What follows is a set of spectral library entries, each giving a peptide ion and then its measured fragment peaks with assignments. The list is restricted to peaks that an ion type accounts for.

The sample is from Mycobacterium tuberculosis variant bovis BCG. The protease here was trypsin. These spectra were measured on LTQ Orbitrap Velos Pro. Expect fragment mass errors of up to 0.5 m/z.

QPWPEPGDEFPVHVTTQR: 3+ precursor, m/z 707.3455
742.06[100] "y13++"; 855.13[46] "y15++"; 632.50[38] "y16+++"; 570.45[36] "y15+++"; 948.22[30] "y16++"
542.96[26] "y9++"; 607.44[15] "y10++"; 469.42[12] "y8++"; 1018.45[10] "b9-H2O+"; 395.14[8] "b3-NH3+"
889.45[8] "b8-H2O+"; 621.31[7] "b5-NH3+"; 505.37[6] "y4+"; 799.58[6] "b14-H2O++"; 604.41[6] "y5+"
1019.52[5] "b9-H2O+ isotope"; 937.59[5] "y8+"; 750.01[5] "b13-H2O++"; 1165.52[5] "b10-H2O+"; 806.61[4] "y14++"
371.36[4] "y6++"; 693.52[3] "y12++"; 1361.72[3] "b12-H2O+"
Chance of being right: 99%